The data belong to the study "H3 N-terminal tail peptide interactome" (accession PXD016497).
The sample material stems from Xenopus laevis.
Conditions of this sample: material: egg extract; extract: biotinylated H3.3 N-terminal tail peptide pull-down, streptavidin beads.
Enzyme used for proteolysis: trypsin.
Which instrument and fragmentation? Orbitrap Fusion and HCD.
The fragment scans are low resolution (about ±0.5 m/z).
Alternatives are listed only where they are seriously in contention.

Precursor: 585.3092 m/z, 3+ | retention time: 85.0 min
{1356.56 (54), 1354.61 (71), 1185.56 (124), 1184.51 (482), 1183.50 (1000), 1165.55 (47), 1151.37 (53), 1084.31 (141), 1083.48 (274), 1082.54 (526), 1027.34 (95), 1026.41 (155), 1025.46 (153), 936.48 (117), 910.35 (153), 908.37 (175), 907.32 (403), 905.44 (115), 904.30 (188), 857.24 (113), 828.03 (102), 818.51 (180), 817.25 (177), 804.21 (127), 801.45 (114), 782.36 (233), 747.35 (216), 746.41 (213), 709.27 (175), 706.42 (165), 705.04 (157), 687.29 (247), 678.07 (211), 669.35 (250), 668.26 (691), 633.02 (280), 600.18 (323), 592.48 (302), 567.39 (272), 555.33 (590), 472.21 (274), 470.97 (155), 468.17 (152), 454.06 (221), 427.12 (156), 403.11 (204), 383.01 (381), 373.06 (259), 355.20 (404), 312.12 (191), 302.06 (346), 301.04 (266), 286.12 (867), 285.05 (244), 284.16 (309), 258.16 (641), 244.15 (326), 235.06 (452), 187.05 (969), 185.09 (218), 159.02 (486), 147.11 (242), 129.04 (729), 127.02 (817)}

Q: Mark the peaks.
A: 147.11 is y1; 284.16 is y2; 355.20 is y3; 468.17 is y4; 555.33 is y5; 668.26 is y6; 1025.46 is y9; 1082.54 is y10; 1183.50 is y11; 592.48 is y11^2; 828.03 is y15^2; 286.12 is b2; 472.21 is b4; 600.18 is b11^2; 804.21 is b15^2; 129.04 is y1-H2O; 1165.55 is y11-H2O; 633.02 is y12-H2O^2; 258.16 is a2; 159.02 is W immonium; 669.35 is y6 isotope; 1083.48 is y10 isotope; 1184.51 is y11 isotope

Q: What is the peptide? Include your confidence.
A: VWDAVTGDELLSLAHK
ID confidence: firm, 99%
Also possible: none

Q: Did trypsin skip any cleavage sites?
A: None present.